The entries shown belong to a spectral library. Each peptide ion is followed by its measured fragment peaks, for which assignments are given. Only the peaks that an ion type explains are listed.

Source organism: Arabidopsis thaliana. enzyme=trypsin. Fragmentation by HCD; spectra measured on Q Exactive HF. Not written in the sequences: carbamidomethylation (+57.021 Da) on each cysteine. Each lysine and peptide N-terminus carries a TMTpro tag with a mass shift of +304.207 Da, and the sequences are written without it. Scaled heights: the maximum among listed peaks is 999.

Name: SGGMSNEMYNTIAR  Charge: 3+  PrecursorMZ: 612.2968
102.056 271 imm(E)
104.053 524 imm(M)
136.076 525 imm(Y)
158.093 110 y1-17
175.119 443 y1
202.083 136 int. SN
216.098 139 int. NT
226.082 112 int. NE-18
229.130 113 y2-17
244.093 112 int. NE
246.156 178 y2
278.114 110 int. YN
305.215 239 cleaved tag
359.241 113 y3
392.247 186 b1
449.268 150 b2
460.288 213 y4
506.290 999 b3
557.305 126 y5-17
574.331 497 y5
609.336 256 a4
637.330 611 b4
706.352 196 b5-18
720.371 115 y6-17
724.363 269 b5
737.394 758 y6
838.404 196 b6
868.435 373 y7
967.447 159 b7
997.477 112 y8
P(correct): 0.99

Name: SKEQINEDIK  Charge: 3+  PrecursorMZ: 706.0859
305.215 469 cleaved tag
392.246 161 b1
451.320 999 y1
477.300 263 b3(2+)
541.330 627 b4(2+)
564.405 745 y2
597.871 208 b5(2+)
654.893 165 b6(2+)
679.432 278 y3
700.413 105 precursor-17(3+)
719.414 99 b7(2+)
776.927 451 b8(2+)
808.474 144 y4
833.471 82 b9(2+)
922.517 317 y5
1035.601 121 y6
1081.651 81 b4
P(correct): 0.99

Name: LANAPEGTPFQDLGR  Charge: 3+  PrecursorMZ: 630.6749
102.055 180 imm(E)
120.081 464 imm(F)
158.093 119 y1-17
169.097 230 int. AP
175.119 419 y1
199.108 254 int. TP
227.103 336 int. PE
284.124 188 int. PEG
305.214 384 cleaved tag
345.225 420 y3
390.303 182 a1
418.298 676 b1
460.251 112 y4
488.214 108 int. PFQD
489.336 392 b2
588.312 147 y5
603.379 999 b3
646.421 177 a4
674.415 703 b4
735.379 227 y6
832.431 718 y7
990.500 193 y9
1216.598 101 y11
P(correct): 0.99

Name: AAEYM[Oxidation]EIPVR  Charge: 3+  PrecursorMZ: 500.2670
102.055 206 imm(E)
136.076 999 imm(Y)
158.092 72 y1-17
169.134 94 int. PV-28
175.119 410 y1
197.128 92 int. PV
274.188 74 y2
305.214 227 cleaved tag
354.214 145 y3-17
371.240 438 y3
376.251 205 b1
447.288 237 b2
484.324 166 y4
548.332 84 a3
576.331 501 b3
613.366 201 y5
696.403 101 y6-64
739.394 177 b4
P(correct): 0.99